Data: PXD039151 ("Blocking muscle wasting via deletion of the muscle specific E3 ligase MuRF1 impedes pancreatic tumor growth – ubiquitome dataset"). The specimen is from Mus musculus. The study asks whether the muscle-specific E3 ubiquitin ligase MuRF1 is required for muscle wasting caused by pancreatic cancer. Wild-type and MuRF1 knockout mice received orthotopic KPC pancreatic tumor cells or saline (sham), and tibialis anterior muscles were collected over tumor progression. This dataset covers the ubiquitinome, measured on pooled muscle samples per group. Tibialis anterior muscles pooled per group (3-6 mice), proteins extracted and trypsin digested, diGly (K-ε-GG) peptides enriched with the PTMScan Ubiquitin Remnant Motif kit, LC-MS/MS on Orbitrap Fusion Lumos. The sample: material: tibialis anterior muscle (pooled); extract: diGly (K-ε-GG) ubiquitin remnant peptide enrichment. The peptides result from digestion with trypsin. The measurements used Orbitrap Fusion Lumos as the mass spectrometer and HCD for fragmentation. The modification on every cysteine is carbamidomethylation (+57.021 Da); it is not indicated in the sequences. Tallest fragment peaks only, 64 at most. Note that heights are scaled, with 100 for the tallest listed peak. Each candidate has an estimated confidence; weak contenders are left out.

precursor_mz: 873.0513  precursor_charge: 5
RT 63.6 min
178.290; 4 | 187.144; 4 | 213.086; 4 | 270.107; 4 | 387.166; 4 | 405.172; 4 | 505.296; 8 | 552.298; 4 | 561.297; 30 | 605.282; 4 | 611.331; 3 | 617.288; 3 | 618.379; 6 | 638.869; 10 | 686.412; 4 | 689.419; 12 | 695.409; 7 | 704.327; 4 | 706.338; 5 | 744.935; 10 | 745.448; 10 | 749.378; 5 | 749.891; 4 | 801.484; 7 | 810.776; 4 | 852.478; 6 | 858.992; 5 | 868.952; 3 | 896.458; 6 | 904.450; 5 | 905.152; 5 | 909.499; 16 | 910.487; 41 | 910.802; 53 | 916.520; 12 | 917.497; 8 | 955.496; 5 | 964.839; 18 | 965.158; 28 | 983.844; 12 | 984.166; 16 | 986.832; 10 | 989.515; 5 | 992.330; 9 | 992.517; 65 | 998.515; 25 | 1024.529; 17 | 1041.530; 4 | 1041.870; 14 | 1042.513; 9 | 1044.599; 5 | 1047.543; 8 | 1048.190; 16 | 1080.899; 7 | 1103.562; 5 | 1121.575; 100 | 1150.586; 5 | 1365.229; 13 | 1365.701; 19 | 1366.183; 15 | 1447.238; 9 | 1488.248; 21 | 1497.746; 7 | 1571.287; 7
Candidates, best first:
1) ITISHVGRFHKLVIDDVR(cit)PEDEGDYTFVPDGYALSLSAK (25%)
2) ITISHVGRFHKLVIDDVRPEDEGDYTFVPDGYALSLSAK as its M+1 isotope (10%)
Either deamidation, or the instrument picked a heavier isotope.
Measured neutral mass: 4360.220 Da
Explained peaks under the best match: 505.30 (y(5)) | 618.38 (y(6) +L) | 689.42 (y(7) +A) | 852.48 (y(8) +Y) | 909.50 (y(9) +G) | 1024.53 (y(10) +D) | 1121.58 (y(11) +P) | 561.30 (y(11)^2) | 638.87 (b(11)^2) | 695.41 (b(12)^2 +L) | 744.94 (b(13)^2 +V) | 801.48 (b(14)^2 +I) | 858.99 (b(15)^2 +D) | 916.52 (b(16)^2 +D) | 1044.60 (b(18)^2 +VR(cit)) | 1365.70 (b(24)^2) | 910.80 (b(24)^3) | 1447.24 (b(25)^2 +Y) | 965.16 (b(25)^3) | 1497.75 (b(26)^2 +T) | 1571.29 (b(27)^2 +F) | 1080.90 (b(28)^3 +V) | 1103.56 (y(11)-H2O) | 552.30 (y(11)-H2O^2) | 686.41 (b(12)-H2O^2) | 187.14 (a(2)) | 213.09 (int PD) | 270.11 (int PDG) | 617.29 (int PDGYAL)